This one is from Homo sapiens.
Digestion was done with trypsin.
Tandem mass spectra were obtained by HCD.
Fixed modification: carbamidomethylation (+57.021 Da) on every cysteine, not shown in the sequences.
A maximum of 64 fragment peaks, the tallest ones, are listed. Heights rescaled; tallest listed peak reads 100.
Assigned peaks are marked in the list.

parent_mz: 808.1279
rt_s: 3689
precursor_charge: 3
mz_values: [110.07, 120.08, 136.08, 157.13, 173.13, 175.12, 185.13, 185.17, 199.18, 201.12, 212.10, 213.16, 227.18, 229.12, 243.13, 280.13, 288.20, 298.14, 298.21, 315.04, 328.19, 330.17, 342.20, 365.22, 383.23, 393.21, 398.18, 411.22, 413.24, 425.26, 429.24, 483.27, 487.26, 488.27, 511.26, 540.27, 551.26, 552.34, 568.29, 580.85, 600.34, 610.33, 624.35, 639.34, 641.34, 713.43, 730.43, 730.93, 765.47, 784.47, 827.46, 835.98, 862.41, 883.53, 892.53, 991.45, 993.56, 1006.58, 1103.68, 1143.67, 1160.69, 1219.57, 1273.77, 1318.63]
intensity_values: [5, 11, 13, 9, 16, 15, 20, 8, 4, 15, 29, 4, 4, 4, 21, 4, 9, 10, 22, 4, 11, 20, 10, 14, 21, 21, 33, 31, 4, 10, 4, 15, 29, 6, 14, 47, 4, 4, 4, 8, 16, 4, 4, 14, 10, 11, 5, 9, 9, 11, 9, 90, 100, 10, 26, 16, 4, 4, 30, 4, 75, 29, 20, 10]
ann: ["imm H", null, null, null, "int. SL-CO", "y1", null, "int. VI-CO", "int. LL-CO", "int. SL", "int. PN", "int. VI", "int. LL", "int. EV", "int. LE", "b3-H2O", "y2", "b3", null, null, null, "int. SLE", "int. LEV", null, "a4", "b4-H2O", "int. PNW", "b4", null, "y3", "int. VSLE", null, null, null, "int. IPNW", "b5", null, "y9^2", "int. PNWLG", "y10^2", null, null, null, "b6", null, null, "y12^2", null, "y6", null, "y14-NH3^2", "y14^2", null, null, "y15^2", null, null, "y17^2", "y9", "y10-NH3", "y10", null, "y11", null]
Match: [Gln->pyro-Glu]-QVSLEVIPNWLGPLQNLLHIR, probability 0.99
Monoisotopic mass: 2421.3532 Da
Precursor error: +3.6 ppm
Matched intensity: 63%
Precursor neutral mass: 2421.362 Da
Order taken from the database: Q1-S3, P8-N9, P13-Q15, N16-L18